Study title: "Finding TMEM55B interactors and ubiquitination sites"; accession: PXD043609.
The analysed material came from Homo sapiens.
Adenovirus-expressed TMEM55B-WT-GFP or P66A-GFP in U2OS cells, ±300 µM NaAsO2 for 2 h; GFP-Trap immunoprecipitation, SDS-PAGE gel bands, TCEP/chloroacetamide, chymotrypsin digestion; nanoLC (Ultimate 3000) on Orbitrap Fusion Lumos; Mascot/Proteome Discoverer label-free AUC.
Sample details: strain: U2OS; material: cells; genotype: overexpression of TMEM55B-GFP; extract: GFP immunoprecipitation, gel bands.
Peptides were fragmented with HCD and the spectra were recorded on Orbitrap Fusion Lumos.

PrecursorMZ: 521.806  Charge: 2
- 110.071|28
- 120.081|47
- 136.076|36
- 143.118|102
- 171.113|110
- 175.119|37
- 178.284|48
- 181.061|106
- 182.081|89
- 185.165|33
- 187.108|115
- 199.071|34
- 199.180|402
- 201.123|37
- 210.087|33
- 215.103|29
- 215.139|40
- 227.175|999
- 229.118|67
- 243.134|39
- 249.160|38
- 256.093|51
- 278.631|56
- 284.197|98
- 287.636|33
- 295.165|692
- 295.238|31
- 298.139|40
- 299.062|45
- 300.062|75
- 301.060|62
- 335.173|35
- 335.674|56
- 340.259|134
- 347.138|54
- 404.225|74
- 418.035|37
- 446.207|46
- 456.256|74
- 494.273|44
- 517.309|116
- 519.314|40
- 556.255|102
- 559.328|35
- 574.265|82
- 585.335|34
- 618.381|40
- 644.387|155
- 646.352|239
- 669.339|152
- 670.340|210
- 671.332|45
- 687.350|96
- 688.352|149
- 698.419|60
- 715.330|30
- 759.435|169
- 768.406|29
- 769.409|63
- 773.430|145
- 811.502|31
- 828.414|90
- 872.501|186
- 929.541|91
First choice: AVVEGLWLR
Assignment confidence: 90%
Other contenders: n/a
Calculated mass: 1041.5971 Da | Bonds covered: 4 of 8 | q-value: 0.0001 | Protein: Sodium-coupled neutral amino acid transporter 7 (SLC38A7, Q9NVC3) | Position in protein: 345-353 | Species: Homo sapiens
Fragment matches:
- y1 +R, 175.119
- y5, 644.387
- y6 +E, 773.430
- y7 +V, 872.501
- b2 +AV, 171.113
- a2, 143.118